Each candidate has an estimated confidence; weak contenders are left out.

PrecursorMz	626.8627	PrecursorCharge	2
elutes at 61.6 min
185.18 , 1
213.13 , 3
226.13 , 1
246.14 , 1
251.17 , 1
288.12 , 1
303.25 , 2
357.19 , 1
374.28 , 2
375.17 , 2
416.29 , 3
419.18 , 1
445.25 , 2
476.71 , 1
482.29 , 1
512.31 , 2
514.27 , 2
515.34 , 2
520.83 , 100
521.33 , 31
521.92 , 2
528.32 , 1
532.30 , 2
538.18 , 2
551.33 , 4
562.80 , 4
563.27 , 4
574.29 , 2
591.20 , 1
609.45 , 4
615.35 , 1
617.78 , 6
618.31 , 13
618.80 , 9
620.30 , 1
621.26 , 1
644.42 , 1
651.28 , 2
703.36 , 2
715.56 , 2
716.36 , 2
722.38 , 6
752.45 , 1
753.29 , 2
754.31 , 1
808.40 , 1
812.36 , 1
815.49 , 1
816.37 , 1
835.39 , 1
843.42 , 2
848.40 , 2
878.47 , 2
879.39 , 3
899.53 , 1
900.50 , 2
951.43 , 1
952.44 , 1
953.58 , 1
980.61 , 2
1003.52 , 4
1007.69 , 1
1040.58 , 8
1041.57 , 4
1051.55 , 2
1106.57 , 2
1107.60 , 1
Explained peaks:
374.28: y3 +QVK
445.25: y4 +A
1040.58: y9
520.83: y9²⁺
213.13: b2 +VL
551.33: b5 +PQL
879.39: b8 +QEA
1106.57: b10 +QV
617.78: precursor-H2O²⁺
618.80: precursor-NH3²⁺
1041.57: y9 iso1
1107.60: b10 iso1
Putative peptide: VLPQLQEAQVK
How sure: near certain, 99%
Modifications: none
Elemental formula: C56H97N15O17
Explained intensity: 51%
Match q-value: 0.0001
Protein: Rab-GAP TBC domain-containing protein (AB1Y20_022268, A0AB34JGK5)
Residues whose order the peaks leave open: V1-L2, P3-L5, Q6-E7, Q9-V10

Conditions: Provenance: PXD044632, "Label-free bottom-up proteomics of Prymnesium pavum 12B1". Sample origin: Prymnesium parvum. Conditions of this sample: strain: 12B1; material: lyophilized cell pellet; extract: tryptic peptides (urea/SDS lysate). The sample was digested using trypsin. Measured on Orbitrap Fusion (CID). Fragments were measured at unit resolution, so match them within 0.5 m/z.